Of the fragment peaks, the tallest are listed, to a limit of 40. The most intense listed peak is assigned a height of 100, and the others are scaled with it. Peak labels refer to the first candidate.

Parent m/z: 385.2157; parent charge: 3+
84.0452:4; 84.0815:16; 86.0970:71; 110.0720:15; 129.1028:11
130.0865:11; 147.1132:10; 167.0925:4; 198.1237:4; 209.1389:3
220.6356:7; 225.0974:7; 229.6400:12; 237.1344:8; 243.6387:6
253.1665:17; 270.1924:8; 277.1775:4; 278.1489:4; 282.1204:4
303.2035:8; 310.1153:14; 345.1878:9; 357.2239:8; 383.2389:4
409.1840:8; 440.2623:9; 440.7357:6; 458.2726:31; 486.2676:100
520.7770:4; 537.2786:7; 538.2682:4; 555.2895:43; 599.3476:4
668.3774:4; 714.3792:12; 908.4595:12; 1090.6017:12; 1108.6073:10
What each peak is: y1 = 147.1132, y3 = 440.2623, y3 2+ = 220.6356, y4 = 555.2895, y4 2+ = 278.1489, y5 = 668.3774, y8 2+ = 520.7770, b2 = 270.1924, b3 = 357.2239, b4 = 486.2676, b4 2+ = 243.6387, b5 = 599.3476, b6 = 714.3792, b7 = 908.4595, y1-H2O = 129.1028, y1-NH3 = 130.0865, y4-H2O = 537.2786, y4-NH3 = 538.2682, b2-NH3 = 253.1665, a4 = 458.2726, internal DH[Carbamidomethyl]-CO = 282.1204, internal DH[Carbamidomethyl] = 310.1153, internal DH[Carbamidomethyl]V = 409.1840, E-H2O immonium = 84.0452, K-NH3 immonium = 84.0815, L/I immonium = 86.0970, H immonium = 110.0720
Best match: LRSEIDH[Carbamidomethyl]VK [0.65]; else something unlisted [0.35]
Observed mass: 1152.625 Da

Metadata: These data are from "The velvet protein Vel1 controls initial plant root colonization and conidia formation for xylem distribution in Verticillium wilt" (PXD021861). The sample is from Verticillium dahliae JR2. Sample conditions: strain: JR2; material: mycelium; medium: potato dextrose medium; time: 72 h growth; extract: GFP-Trap affinity pull-down. Digested with trypsin. The spectra were recorded on Q Exactive HF. Charge deconvolution was applied to those fragments whose charge was readable.